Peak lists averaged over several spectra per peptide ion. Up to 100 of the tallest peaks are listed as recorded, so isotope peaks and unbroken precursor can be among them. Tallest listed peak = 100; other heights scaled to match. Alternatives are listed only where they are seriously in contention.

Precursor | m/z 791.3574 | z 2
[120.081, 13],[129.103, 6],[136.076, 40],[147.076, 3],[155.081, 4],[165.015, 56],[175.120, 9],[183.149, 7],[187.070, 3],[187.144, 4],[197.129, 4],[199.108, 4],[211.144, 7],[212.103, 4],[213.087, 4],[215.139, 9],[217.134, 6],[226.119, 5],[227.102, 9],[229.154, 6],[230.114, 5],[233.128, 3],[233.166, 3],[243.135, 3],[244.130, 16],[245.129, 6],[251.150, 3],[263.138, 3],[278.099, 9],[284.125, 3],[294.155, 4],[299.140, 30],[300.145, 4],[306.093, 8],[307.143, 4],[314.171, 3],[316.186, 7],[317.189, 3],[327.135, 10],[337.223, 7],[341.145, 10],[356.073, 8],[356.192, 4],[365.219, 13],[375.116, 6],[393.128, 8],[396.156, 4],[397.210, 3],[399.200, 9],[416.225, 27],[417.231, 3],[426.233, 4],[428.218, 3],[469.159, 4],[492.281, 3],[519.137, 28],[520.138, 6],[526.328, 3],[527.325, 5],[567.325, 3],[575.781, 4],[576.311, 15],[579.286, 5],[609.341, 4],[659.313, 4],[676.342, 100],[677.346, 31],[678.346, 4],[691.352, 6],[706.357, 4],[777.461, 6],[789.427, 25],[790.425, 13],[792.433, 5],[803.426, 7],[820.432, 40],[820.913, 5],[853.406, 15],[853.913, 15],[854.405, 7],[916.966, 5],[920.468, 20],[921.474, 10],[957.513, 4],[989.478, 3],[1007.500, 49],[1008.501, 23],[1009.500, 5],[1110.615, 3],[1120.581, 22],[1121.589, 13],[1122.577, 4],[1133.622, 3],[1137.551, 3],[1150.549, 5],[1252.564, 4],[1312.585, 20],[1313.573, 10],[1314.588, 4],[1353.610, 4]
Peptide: YYC[+31.9898]LSMLPYPSGR [secure, 99%]
Modified residues: dioxidation on C3
Calculated monoisotopic mass: 1580.7003 Da
Bond coverage: 9 of 12
Protein match: Leucine--tRNA ligase (leuS, P07813)
Taxon: Escherichia coli
Fragment ions:
m/z 136.076: immonium Y
m/z 175.120: y1
m/z 299.140: a2
m/z 300.145: a2 M+1
m/z 327.135: b2
m/z 399.200: y4-NH3
m/z 416.225: y4
m/z 417.231: y4 M+1
m/z 579.286: y5
m/z 659.313: y6-NH3
m/z 676.342: y6
m/z 677.346: y6 M+1
m/z 678.346: y6 M+2
m/z 789.427: y7
m/z 790.425: y7 M+1
m/z 920.468: y8
m/z 921.474: y8 M+1
m/z 1007.500: y9
m/z 1008.501: y9 M+1
m/z 1009.500: y9 M+2
m/z 1120.581: y10
m/z 1121.589: y10 M+1
m/z 1122.577: y10 M+2

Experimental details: Species of origin: Escherichia coli. The fragmentation method was HCD.